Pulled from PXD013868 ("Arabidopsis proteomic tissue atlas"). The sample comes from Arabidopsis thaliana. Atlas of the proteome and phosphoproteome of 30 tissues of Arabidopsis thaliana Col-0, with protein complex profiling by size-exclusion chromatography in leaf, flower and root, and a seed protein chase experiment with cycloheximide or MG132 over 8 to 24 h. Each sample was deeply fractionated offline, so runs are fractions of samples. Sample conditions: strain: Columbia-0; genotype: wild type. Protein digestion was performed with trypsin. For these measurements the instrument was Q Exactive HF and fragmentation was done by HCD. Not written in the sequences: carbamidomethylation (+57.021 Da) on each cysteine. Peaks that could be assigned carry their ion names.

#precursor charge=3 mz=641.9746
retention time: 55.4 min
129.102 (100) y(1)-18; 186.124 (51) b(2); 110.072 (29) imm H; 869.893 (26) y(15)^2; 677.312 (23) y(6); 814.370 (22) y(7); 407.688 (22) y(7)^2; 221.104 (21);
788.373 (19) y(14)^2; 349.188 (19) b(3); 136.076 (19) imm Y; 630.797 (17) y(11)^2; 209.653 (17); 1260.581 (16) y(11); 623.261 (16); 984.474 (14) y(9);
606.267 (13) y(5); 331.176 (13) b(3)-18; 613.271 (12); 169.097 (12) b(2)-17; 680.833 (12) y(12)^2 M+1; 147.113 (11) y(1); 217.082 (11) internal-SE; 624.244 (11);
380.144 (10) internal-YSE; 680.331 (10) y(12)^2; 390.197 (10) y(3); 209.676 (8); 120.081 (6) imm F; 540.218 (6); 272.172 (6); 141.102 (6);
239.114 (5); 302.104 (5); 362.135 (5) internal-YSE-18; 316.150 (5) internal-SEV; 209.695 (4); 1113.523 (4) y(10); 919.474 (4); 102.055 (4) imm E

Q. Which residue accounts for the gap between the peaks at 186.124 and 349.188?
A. That is a gap of 163.064, so it matches tyrosine (Y) (residue mass 163.063).

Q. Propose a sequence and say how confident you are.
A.
* GKYSEVFEGIHATDNEK (confident, 99%)

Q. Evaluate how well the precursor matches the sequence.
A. From the calculated m/z, 641.9743, an error of +0.5 ppm follows.

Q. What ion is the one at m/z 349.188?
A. That's b(3) at m/z 349.188, in other words the first 3 residues (GKY), charge 1+.